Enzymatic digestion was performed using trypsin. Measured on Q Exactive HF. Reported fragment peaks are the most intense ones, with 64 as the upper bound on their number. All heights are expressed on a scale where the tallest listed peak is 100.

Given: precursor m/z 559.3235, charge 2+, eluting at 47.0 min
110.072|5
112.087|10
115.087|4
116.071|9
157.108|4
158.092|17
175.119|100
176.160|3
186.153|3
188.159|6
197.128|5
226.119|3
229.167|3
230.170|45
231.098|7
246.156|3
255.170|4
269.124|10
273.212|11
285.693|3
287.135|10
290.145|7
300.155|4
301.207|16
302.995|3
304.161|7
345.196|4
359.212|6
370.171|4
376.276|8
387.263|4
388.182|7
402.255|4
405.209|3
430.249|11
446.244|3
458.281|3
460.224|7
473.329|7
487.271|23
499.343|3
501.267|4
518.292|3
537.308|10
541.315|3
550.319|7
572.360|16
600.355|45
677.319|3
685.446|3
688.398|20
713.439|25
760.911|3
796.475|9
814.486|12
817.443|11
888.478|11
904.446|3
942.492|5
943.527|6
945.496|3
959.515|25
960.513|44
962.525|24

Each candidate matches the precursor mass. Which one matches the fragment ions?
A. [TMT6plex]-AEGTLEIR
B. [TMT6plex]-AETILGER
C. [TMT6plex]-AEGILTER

C, [TMT6plex]-AEGILTER.

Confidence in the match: 0.99
Peaks accounted for:
112.09 imm. R-17
157.11 y1-18
158.09 y1-17
175.12 y1
230.17 whole tag
231.10 int. TE
273.21 a1
287.14 y2-17
300.16 int. EGI
301.21 b1
304.16 y2
388.18 y3-17
402.26 a2
405.21 y3
430.25 b2
487.27 b3
501.27 y4-17
518.29 y4
550.32 precursor-18^2+
572.36 a4
600.36 b4
685.45 a5
688.40 y6
713.44 b5
796.48 b6-18
814.49 b6
817.44 y7
943.53 b7